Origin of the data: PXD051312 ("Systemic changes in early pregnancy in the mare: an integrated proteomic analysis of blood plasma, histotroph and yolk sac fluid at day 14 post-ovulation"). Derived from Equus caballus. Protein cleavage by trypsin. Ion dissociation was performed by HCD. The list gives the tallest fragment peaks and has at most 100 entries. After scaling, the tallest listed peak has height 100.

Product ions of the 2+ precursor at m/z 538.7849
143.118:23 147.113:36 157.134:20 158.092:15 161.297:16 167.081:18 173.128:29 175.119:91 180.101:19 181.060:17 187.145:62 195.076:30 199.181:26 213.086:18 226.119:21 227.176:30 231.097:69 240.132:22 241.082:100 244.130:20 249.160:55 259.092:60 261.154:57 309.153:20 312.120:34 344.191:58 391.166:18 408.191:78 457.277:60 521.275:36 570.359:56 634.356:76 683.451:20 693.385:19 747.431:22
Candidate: EEALLLM[Oxidation]NK (firm, 99%)
Modifications: oxidation on M7
Monoisotopic mass: 1075.5583 Da
Mass error: -2.9 ppm
Backbone bonds with an ion: 7 of 8
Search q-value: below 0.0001
Measured neutral mass: 1075.555 Da
Interpreted peaks:
y(1)	147.113
internal LL-CO	199.181
internal LL	227.176
a(2)	231.097
b(2)-H2O	241.082
y(2)-NH3	244.130
b(2)	259.092
y(2)	261.154
b(3)-H2O	312.120
y(3)-CH4SO	344.191
y(3)-NH3	391.166
y(3)	408.191
y(4)-CH4SO	457.277
y(4)	521.275
y(5)-CH4SO	570.359
y(5)	634.356
y(6)	747.431